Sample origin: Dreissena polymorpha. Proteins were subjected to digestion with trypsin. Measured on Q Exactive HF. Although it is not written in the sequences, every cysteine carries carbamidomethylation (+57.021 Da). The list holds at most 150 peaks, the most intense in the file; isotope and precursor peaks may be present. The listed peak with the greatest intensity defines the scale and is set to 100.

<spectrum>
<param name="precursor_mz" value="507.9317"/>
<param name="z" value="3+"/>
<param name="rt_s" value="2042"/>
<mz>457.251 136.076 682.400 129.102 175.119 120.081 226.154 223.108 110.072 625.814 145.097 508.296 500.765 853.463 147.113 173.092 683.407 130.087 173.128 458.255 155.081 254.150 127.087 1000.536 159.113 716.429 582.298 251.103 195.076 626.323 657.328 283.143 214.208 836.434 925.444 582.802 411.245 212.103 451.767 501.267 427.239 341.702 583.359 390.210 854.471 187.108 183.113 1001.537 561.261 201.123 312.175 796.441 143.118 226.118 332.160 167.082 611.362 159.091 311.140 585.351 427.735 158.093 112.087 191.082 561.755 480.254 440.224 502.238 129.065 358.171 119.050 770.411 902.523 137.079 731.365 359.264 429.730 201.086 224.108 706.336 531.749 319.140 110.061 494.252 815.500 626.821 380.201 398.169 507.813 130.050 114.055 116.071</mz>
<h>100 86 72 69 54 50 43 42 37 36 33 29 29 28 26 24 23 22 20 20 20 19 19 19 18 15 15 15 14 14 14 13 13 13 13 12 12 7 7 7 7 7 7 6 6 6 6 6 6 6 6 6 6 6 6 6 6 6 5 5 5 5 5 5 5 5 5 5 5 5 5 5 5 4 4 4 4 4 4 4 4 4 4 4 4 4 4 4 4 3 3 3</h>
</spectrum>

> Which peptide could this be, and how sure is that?
#1 ATVSYFGNPKPGAGR | 99%

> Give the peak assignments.
y1 (175.119) | y5 (457.251) | y6 (585.351) | y7 (682.400) | y7²⁺ (341.702) | y8 (796.441) | y9 (853.463) | y9²⁺ (427.239) | y10 (1000.536) | y10²⁺ (500.765) | y11²⁺ (582.298) | y12²⁺ (625.814) | b2 (173.092) | y1-NH3 (158.093) | y5-NH3 (440.224) | y8-NH3²⁺ (390.210) | y9-NH3 (836.434) | b2-H2O (155.081) | b3-H2O (254.150) | a2 (145.097) | int GA (129.065) | int VS-CO (159.113) | int TV-CO (173.128) | int TV-H2O (183.113) | int VS (187.108) | int TV (201.123) | int NP (212.103) | int SY-CO (223.108) | int PGA (226.118) | int PK (226.154) | int SY (251.103) | int YF-CO (283.143) | int YF (311.140) | int FGN (319.140) | int SYF (398.169) | immonium R-NH3 (112.087) | immonium F (120.081) | immonium Y (136.076) | immonium Y iso1 (137.079) | y5 iso1 (458.255) | y10²⁺ iso1 (501.267) | y11²⁺ iso1 (582.802) | y7 iso1 (683.407) | y9 iso1 (854.471) | y10 iso1 (1001.537)

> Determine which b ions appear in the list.
b2.

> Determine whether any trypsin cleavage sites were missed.
None present.

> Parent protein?
Guanine nucleotide exchange factor VAV2 (DPMN_146761, A0A9D4F6F7), residues 468 to 482; the same sequence is also encoded elsewhere (other genes: 1).

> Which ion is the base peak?
m/z 457.251 is due to y5, that is, the last 5 residues (PGAGR), charge 1+.